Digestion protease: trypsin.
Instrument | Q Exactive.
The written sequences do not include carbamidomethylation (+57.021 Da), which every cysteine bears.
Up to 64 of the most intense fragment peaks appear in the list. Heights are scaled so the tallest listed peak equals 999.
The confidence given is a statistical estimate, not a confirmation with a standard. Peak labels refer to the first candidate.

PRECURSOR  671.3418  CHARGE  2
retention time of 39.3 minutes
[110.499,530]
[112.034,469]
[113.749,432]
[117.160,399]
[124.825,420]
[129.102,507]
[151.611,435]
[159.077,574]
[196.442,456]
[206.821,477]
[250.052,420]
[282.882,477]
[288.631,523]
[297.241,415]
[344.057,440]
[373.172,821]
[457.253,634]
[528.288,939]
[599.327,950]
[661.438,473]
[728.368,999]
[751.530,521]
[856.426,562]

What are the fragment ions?
mz,ion
159.077,b2
373.172,b4
457.253,y4
528.288,y5
599.327,y6
728.368,y7
856.426,y8

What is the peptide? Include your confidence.
TGVDLQEAAPQGR (very high)